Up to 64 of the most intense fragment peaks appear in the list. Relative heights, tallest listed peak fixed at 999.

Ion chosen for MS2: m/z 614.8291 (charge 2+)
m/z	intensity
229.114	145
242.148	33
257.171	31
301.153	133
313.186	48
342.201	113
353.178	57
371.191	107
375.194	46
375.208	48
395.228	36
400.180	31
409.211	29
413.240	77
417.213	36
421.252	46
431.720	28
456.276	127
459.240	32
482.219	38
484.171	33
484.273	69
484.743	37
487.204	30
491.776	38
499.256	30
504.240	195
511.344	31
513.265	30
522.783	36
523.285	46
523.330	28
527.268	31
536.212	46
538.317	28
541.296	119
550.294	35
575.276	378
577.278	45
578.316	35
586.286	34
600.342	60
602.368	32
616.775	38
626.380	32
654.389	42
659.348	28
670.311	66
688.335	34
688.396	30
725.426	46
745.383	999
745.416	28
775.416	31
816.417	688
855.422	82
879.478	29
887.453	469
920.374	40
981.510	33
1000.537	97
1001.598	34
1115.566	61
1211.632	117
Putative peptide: LDIAAGLAEAER - 99%
Modified residues: none
Mass error: -1.8 ppm
Explained intensity: 67%
Cleavages seen: 9 of 11
Species: Caulobacter vibrioides
Measured neutral mass: 1227.644 Da
Peptide ends: one end was not made by the enzyme
Order not fixed by the main ion series: A10-R12
Fragment assignments: 229.114 b2, 242.148 internal AGL, 313.186 internal IAAG, 342.201 b3, 371.191 internal DIAA, 375.194 y3, 395.228 b4-H2O, 413.240 b4, 484.273 b5, 504.240 y4, 523.285 b6-H2O, 541.296 b6, 575.276 y5, 654.389 b7, 725.426 b8, 745.383 y7, 816.417 y8, 887.453 y9, 1000.537 y10, 1115.566 y11

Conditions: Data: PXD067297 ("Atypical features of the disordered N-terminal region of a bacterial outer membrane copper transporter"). Origin (species): Caulobacter vibrioides NA1000. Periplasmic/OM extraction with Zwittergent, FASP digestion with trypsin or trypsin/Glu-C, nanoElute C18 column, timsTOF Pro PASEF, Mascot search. Conditions of this sample: strain: NA1000; medium: PYE. The proteins underwent trypsin digestion. What were the spectra measured on? timsTOF Pro.